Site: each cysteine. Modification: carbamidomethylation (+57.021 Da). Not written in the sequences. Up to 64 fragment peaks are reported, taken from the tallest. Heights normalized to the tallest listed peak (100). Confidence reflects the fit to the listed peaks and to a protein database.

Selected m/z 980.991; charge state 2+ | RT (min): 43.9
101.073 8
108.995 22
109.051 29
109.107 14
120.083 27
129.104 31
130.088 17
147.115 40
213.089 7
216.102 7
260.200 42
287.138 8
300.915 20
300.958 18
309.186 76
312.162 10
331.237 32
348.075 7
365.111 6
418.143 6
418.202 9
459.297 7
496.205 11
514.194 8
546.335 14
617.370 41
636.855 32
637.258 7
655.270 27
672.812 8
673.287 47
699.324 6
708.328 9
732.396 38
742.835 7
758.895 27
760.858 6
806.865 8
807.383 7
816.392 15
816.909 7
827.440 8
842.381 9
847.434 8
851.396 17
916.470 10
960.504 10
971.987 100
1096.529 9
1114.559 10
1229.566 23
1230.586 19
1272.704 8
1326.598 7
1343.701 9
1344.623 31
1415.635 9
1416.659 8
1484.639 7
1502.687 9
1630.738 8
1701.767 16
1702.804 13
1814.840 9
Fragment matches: {"y1": 147.115, "y2": 260.200, "y3": 331.237, "y4": 459.297, "y5": 546.335, "y6": 617.370, "y7": 732.396, "y8": 847.434, "y9": 960.504, "y12": 1272.704, "y12(2+)": 636.855, "y14(2+)": 758.895, "y15(2+)": 816.392, "y17(2+)": 916.470, "b10": 1114.559, "b11": 1229.566, "b12": 1344.623, "b12(2+)": 672.812, "b13": 1415.635, "b13(2+)": 708.328, "b14": 1502.687, "b15": 1630.738, "b16": 1701.767, "b16(2+)": 851.396, "b17": 1814.840, "y1-18": 129.104, "y1-17": 130.088, "y15-18(2+)": 807.383, "b2-18": 213.089, "b3-18": 312.162, "b10-18": 1096.529, "b12-18": 1326.598, "b13-18(2+)": 699.324, "b14-18": 1484.639, "b14-18(2+)": 742.835, "b15-18(2+)": 806.865, "b16-18(2+)": 842.381, "precursor-18(2+)": 971.987, "internal SQ": 216.102, "internal ASQ": 287.138, "imm(Q)": 101.073}
Rank 1: ETVDEDGRVLDDASQALK, secure, 99%
Modified residues: none
Theoretical neutral mass: 1959.9385 Da
Intensity explained: 64%
Bond coverage: 13 of 17
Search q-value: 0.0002
From protein: Endonuclease MutS2 (mutS2, A0AAW8RDT4)
Protein positions: 138-155
Species: Carnobacterium divergens

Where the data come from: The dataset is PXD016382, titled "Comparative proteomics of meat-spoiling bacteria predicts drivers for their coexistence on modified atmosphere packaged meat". The sample: material: bacterial cells; medium: meat simulation medium; time: exponential growth phase. Proteolytic enzyme: trypsin. MS2 spectra: HCD, acquired on Q Exactive HF-X.